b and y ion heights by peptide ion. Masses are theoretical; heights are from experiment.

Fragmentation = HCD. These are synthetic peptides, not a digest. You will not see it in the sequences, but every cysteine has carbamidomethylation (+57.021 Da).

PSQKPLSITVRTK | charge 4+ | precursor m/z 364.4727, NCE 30
147.113 , 3 (y1)
185.092 , 7 (b2)
248.160 , 2 (y2)
269.653 , 6 (b5^2)
302.692 , 16 (y5^2)
313.151 , 7 (b3)
326.195 , 2 (b6^2)
338.882 , 10 (y9^3)
359.235 , 9 (y6^2)
402.751 , 16 (y7^2)
403.243 , 9 (b11^3)
404.262 , 14 (y3)
441.246 , 9 (b4)
453.277 , 7 (y12^3)
459.293 , 8 (y8^2)
503.330 , 28 (y4)
507.819 , 22 (y9^2)
571.866 , 13 (y10^2)
604.378 , 100 (y5)
717.462 , 15 (y6)
804.494 , 37 (y7)
917.578 , 8 (y8)
1014.631 , 4 (y9)

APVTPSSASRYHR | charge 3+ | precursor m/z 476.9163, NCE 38
169.097 , 28 (b2)
175.119 , 47 (y1)
268.166 , 4 (b3)
312.178 , 4 (y2)
369.213 , 3 (b4)
395.209 , 1 (y6^2)
438.725 , 3 (y7^2)
475.241 , 6 (y3)
482.241 , 11 (y8^2)
530.768 , 100 (y9^2)
559.285 , 40 (b11^2)
581.292 , 72 (y10^2)
630.826 , 59 (y11^2)
679.352 , 8 (y12^2)
963.476 , 1 (y8)
1060.528 , 6 (y9)

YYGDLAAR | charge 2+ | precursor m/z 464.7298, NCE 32
175.119 , 9 (y1)
246.156 , 3 (y2)
317.193 , 6 (y3)
327.134 , 3 (b2)
430.277 , 35 (y4)
545.304 , 8 (y5)
602.326 , 100 (y6)
765.389 , 38 (y7)

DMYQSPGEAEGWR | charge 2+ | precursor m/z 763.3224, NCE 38
175.119 , 24 (y1)
247.075 , 34 (b2)
361.198 , 5 (y2)
410.138 , 7 (b3)
418.220 , 33 (y3)
451.212 , 6 (y8^2)
547.262 , 6 (y4)
618.299 , 26 (y5)
625.229 , 1 (b5)
747.342 , 7 (y6)
804.363 , 18 (y7)
901.416 , 100 (y8)
988.448 , 57 (y9)
1116.507 , 12 (y10)
1279.570 , 5 (y11)

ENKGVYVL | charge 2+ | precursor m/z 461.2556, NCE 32
132.102 , 100 (y1)
231.170 , 27 (y2)
244.093 , 3 (b2)
372.188 , 5 (b3)
429.209 , 8 (b4)
528.278 , 25 (b5)
678.419 , 4 (y6)
691.341 , 48 (b6)
790.409 , 7 (b7)

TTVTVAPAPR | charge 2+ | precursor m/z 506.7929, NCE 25
203.103 , 35 (b2)
272.172 , 3 (y2)
302.171 , 9 (b3)
305.687 , 2 (y6^2)
343.209 , 1 (y3)
356.211 , 3 (y7^2)
403.219 , 18 (b4)
405.745 , 11 (y8^2)
440.262 , 84 (y4)
502.287 , 6 (b5)
511.299 , 100 (y5)
573.324 , 4 (b6)
610.367 , 46 (y6)
711.415 , 81 (y7)
810.483 , 39 (y8)

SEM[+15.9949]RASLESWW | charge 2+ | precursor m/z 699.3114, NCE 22
205.097 , 100 (y1)
217.082 , 3 (b2)
391.176 , 36 (y2)
460.711 , 3 (b8^2)
478.208 , 17 (y3)
504.227 , 12 (b9^2)
520.218 , 3 (b4)
591.255 , 8 (b5)
597.266 , 25 (b10^2)
607.251 , 8 (y4)
678.288 , 8 (b6)
720.335 , 3 (y5)
791.372 , 17 (b7)
807.367 , 2 (y6)
920.414 , 41 (b8)
1007.446 , 48 (b9)
1034.505 , 1 (y8)
1181.541 , 2 (y9)
1193.526 , 61 (b10)

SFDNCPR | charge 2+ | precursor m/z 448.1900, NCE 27
175.119 , 2 (y1)
235.108 , 18 (b2)
272.172 , 10 (y2)
350.135 , 5 (b3)
404.674 , 7 (y6^2)
432.202 , 8 (y3)
464.178 , 2 (b4)
546.245 , 29 (y4)
661.272 , 100 (y5)
808.341 , 2 (y6)